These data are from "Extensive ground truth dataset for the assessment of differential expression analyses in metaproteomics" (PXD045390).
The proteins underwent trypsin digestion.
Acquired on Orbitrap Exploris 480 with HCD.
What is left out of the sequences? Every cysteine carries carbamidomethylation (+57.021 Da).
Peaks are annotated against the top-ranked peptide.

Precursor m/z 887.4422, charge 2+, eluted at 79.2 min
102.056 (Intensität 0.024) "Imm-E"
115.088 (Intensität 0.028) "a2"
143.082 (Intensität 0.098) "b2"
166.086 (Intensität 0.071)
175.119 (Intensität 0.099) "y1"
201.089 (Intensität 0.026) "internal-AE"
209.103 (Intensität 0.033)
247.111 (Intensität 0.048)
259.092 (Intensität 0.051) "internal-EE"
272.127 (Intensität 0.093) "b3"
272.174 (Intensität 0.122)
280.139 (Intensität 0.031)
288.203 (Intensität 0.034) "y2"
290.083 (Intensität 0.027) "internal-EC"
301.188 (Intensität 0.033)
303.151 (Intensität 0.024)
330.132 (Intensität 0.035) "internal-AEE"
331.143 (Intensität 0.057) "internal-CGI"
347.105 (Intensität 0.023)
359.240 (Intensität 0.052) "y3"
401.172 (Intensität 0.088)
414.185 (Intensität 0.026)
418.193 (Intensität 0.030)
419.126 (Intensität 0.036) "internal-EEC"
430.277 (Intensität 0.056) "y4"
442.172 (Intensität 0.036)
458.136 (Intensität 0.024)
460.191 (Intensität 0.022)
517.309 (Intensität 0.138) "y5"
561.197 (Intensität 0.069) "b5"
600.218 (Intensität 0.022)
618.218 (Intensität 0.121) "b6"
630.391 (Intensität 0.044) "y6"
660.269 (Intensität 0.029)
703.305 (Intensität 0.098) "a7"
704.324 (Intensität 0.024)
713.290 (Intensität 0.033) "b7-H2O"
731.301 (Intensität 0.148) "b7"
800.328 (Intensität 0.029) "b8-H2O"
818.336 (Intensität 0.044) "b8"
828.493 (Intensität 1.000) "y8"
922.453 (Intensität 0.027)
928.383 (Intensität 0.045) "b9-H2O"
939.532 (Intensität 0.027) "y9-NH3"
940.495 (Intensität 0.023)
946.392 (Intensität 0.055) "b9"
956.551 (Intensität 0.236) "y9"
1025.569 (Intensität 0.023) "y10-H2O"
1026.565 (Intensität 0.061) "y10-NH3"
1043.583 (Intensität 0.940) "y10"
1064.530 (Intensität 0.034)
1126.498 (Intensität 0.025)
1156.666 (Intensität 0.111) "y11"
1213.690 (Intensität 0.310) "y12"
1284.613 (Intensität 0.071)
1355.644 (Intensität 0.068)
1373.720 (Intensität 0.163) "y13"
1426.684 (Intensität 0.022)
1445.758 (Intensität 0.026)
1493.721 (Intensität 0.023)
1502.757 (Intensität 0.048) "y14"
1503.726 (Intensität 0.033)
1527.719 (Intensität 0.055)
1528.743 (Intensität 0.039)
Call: AAEECGISQPTLSAAIR
Assignment confidence: secure, 99%
Next best: -
Chemical formula: C73H124N22O27S; Precursor mass error: -1.6 ppm; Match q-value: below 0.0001; Order not shown by the fragments: P10-T11